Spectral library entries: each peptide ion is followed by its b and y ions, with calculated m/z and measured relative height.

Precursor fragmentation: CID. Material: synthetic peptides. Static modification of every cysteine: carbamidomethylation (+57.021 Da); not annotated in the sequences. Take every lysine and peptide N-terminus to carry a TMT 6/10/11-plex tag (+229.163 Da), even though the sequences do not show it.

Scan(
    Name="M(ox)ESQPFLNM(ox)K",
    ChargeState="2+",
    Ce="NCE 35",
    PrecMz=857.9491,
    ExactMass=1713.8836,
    mz_values=[376.28,377.21,497.78,506.25,523.31,593.28,637.35,721.34,750.44,818.39,897.51,965.46,994.56,1078.54,1122.62,1192.59,1209.65,1338.69,1339.62],
    intensity_values=[0.130,0.080,0.060,0.150,0.080,0.100,0.180,0.550,0.190,0.180,0.040,0.090,1.000,0.190,0.130,0.090,0.280,0.140,0.050],
    ion=["y1","b1","y6^2+","b2","y2","b3","y3","b4","y4","b5","y5","b6","y6","b7","y7","b8","y8","y9","b9"]
)

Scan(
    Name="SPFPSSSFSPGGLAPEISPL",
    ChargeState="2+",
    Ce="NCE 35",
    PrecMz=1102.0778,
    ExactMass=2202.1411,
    mz_values=[316.19,429.27,561.32,655.37,726.40,745.41,832.44,839.49,896.51,919.47,953.53,1050.58,1066.54,1137.61,1153.57,1284.68,1307.65,1364.67,1371.72,1458.75,1477.75,1548.79,1642.83,1774.88,1886.95,1887.97,1975.00],
    intensity_values=[0.040,0.010,0.100,0.710,0.320,0.030,0.050,0.020,0.020,0.040,0.010,0.500,0.230,0.170,0.580,0.020,0.020,0.030,0.030,0.020,0.420,1.000,0.060,0.020,0.020,0.230,0.160],
    ion=["y3","y4","b3","y6","y7","b5","b6","y8","y9","b7","y10","y11","b8","y12","b9","y13","b11","b12","y14","y15","b13","b14","y17","b16","y19","b17","b18"]
)

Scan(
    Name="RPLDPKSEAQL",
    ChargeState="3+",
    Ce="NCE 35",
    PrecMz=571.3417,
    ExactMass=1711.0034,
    mz_values=[242.17,298.71,356.22,386.27,452.77,583.38,596.41,691.41,711.44,726.93,790.96,1001.58],
    intensity_values=[0.010,0.020,1.000,0.020,0.010,0.010,0.010,0.050,0.060,0.060,0.040,0.250],
    ion=["b2^2+","b3^2+","b4^2+","b1","y6^2+","b6^2+","b3","b8^2+","b4","b9^2+","b10^2+","y7"]
)

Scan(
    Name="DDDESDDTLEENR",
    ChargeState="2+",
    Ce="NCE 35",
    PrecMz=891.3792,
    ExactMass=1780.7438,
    mz_values=[289.16,345.20,418.20,460.22,547.25,575.25,660.33,661.77,704.29,761.38,791.33,876.41,906.35,991.43,1021.38,1078.46,1122.43,1207.51,1235.51,1322.53,1364.55,1437.56,1493.60,1607.64],
    intensity_values=[0.110,0.120,0.120,0.330,0.040,0.780,0.050,0.010,0.210,1.000,0.060,0.530,0.540,0.050,0.900,0.220,0.100,0.540,0.110,0.300,0.210,0.120,0.220,0.090],
    ion=["y2","b1","y3","b2","y4","b3","y5","y11^2+","b4","y6","b5","y7","b6","y8","b7","y9","b8","y10","b9","y11","b10","y12","b11","b12"]
)

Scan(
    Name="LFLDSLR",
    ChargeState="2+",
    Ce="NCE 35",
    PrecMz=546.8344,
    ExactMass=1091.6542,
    mz_values=[175.12,288.20,343.25,375.24,490.26,603.35,718.43,750.41,805.47,918.55],
    intensity_values=[0.080,0.020,0.090,0.890,0.090,0.090,1.000,0.130,0.120,0.090],
    ion=["y1","y2","b1","y3","y4","y5","b4","y6","b5","b6"]
)

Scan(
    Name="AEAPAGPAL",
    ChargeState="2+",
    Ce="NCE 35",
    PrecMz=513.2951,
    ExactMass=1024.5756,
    mz_values=[300.19,301.21,357.21,428.25,430.25,501.29,525.30,596.34,598.34,669.38,725.38,726.40,894.49],
    intensity_values=[0.553,0.184,0.553,0.053,0.053,0.500,0.474,0.053,0.026,0.737,0.105,1.000,0.211],
    ion=["y3","b1","y4","y5","b2","b3","y6","y7","b4","b5","y8","b6","b8"]
)

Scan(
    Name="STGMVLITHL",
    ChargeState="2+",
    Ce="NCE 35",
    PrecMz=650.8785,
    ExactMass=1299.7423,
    mz_values=[269.16,317.20,370.21,413.75,475.27,483.29,492.78,585.33,596.38,606.31,695.45,705.38,818.46,826.49,931.55,984.55,1032.60],
    intensity_values=[0.220,0.020,0.210,0.020,0.020,0.380,0.370,1.000,0.050,0.070,0.010,0.250,0.410,0.030,0.560,0.020,0.560],
    ion=["y2","b1","y3","y7^2+","b3","y4","y9^2+","b9^2+","y5","b4","y6","b5","b6","y7","b7","y9","b8"]
)

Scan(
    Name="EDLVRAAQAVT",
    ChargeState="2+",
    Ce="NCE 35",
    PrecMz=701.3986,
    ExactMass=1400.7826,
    mz_values=[359.21,421.75,457.27,474.24,492.79,556.82,587.32,592.34,641.87,686.39,716.40,815.47,842.49,913.53,928.56,984.57,1043.58,1112.63,1183.66],
    intensity_values=[0.050,0.050,0.020,0.280,0.040,0.220,0.070,0.880,1.000,0.080,0.030,0.040,0.020,0.010,0.270,0.030,0.060,0.020,0.050],
    ion=["b1","b5^2+","b6^2+","b2","b7^2+","b8^2+","b3","b9^2+","b10^2+","b4","y7","y8","b5","b6","y9","b7","y10","b8","b9"]
)

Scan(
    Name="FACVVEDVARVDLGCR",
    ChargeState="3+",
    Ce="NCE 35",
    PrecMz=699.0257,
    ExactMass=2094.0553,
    mz_values=[377.24,392.17,448.28,473.75,505.26,523.28,580.80,608.31,620.28,688.86,707.37,719.35,738.40,744.39,795.91,806.44,824.40,852.45,859.92,880.96,935.49,960.98,1050.51],
    intensity_values=[0.030,0.020,0.020,0.010,0.490,0.230,0.120,0.070,0.050,0.010,0.070,0.040,0.010,0.010,1.000,0.060,0.030,0.030,0.050,0.060,0.060,0.050,0.200],
    ion=["b1","y3","b2","y8^2+","y4","y9^2+","y10^2+","b3","y5","b10^2+","b4","y6","b11^2+","y13^2+","b12^2+","b5","y14^2+","b13^2+","y15^2+","b14^2+","b6","b15^2+","b7"]
)

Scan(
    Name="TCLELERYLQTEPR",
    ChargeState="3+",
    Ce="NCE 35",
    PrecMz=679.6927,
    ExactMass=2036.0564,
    mz_values=[272.17,331.22,401.21,491.25,502.26,531.79,566.31,604.33,630.32,647.84,652.85,704.38,733.38,743.40,768.41,773.91,818.93,846.46,853.93,883.45,906.47,931.98,975.50],
    intensity_values=[0.660,0.020,0.010,0.030,0.030,0.120,0.080,0.030,0.050,0.060,0.160,0.050,0.170,0.040,0.150,0.010,0.090,0.050,0.030,1.000,0.060,0.060,0.070],
    ion=["y2","b1","y3","b2","y4","y8^2+","b7^2+","b3","y5","b8^2+","y10^2+","b9^2+","b4","y6","b10^2+","y12^2+","b11^2+","b5","y13^2+","b12^2+","y7","b13^2+","b6"]
)

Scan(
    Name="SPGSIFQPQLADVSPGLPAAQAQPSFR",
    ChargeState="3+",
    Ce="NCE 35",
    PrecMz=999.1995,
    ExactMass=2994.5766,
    mz_values=[317.20,409.22,414.26,452.74,471.28,488.25,506.27,536.78,558.31,593.32,621.83,634.33,670.36,671.39,705.37,713.88,763.41,818.46,820.92,833.43,856.44,904.46,912.98,946.52,975.50,1025.54,1043.57,1072.55,1089.57,1163.10,1171.63,1185.64,1219.65,1242.66,1284.71,1291.67,1339.71,1340.20,1355.75,1426.74,1470.78,1525.81,1569.85,1640.84,1656.88,1824.96,1924.04],
    intensity_values=[0.050,0.010,0.010,0.020,0.020,0.030,0.640,0.130,0.050,0.030,0.030,0.140,0.530,0.180,0.150,0.290,0.040,0.190,0.100,0.100,0.040,0.160,0.050,0.830,0.080,0.140,0.030,1.000,0.050,0.030,0.070,0.040,0.010,0.050,0.070,0.030,0.420,0.340,0.130,0.260,0.050,0.020,0.310,0.030,0.370,0.010,0.100],
    ion=["b1","y3","b2","y8^2+","b3","y9^2+","y4","y10^2+","b4","y11^2+","y12^2+","y5","y13^2+","b5","y6","y14^2+","y15^2+","b6","y16^2+","y7","y17^2+","y8","y18^2+","b7","y9","y20^2+","b8","y10","y21^2+","y22^2+","b9","y11","y23^2+","y12","b10","y25^2+","y13","y26^2+","b11","y14","b12","y15","b13","y16","b14","y18","b17"]
)

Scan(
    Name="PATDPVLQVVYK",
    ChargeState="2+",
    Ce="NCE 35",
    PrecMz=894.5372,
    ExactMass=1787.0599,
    mz_values=[376.28,398.26,499.31,539.34,614.33,638.41,711.39,737.48,810.46,865.53,923.54,978.62,1051.60,1077.69,1150.67,1174.74,1249.74,1289.77,1390.81,1412.80,1461.85],
    intensity_values=[0.080,0.060,0.060,0.190,1.000,0.150,0.020,0.090,0.100,0.070,0.070,0.090,0.090,0.010,0.100,0.990,0.110,0.060,0.050,0.050,0.010],
    ion=["y1","b2","b3","y2","b4","y3","b5","y4","b6","y5","b7","y6","b8","y7","b9","y8","b10","y9","y10","b11","y11"]
)

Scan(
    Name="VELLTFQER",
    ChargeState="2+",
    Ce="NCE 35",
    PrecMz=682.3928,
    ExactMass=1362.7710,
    mz_values=[304.16,329.24,397.21,432.22,458.28,571.37,579.29,684.45,785.50,793.42,906.50,932.57,1035.55,1060.62,1189.67],
    intensity_values=[0.040,0.430,0.100,0.070,1.000,1.000,0.190,0.100,0.640,0.400,0.730,0.200,0.890,0.310,0.550],
    ion=["y2","b1","y6^2+","y3","b2","b3","y4","b4","b5","y6","y7","b6","y8","b7","b8"]
)